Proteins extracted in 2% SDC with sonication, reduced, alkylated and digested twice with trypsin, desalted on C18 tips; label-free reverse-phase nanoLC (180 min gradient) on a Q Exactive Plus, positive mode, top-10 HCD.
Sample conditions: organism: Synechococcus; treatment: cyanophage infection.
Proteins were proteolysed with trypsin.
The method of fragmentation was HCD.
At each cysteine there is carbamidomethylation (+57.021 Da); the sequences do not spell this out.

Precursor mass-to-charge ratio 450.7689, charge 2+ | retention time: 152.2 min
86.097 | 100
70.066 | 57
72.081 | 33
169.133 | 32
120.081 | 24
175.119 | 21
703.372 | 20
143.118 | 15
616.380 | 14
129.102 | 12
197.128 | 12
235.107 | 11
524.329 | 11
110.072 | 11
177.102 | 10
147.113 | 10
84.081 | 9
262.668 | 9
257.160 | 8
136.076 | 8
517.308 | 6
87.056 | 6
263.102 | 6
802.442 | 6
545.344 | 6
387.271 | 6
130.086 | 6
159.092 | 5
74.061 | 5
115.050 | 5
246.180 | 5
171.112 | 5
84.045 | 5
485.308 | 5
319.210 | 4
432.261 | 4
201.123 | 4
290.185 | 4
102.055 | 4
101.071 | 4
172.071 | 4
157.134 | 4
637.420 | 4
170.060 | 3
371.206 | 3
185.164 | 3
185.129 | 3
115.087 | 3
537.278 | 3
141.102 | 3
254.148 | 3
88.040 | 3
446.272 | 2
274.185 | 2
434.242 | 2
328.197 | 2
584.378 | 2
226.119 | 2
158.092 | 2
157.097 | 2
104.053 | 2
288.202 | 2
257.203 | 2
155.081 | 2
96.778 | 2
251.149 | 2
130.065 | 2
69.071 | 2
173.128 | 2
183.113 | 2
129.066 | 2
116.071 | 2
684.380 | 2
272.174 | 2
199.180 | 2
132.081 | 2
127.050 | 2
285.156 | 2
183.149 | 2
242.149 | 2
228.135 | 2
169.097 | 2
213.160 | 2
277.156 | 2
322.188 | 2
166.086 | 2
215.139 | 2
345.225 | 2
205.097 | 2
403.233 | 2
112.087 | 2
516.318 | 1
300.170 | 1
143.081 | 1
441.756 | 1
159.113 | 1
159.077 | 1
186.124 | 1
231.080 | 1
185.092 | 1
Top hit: GGGLALWVK [near certain]
Modifications: none
Chemical formula: C43H69N11O10
Calculated monoisotopic mass: 899.5229 Da
Mass error: +0.4 ppm
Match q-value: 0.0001
Stretches of unproven order: none
Ion assignments:
y_1 147.11
y_2 246.18
y_3 432.26
y_4 545.34
y_5 616.38
b_2 115.05
b_3 172.07
b_4 285.16
y_1-H2O 129.10
y_1-NH3 130.09
a_2 87.06
a_4 257.16
internal GGL 228.14
internal GLA 242.15
internal ALW 371.21
imm V 72.08
imm K-NH3 84.08
imm L/I 86.10
imm W 159.09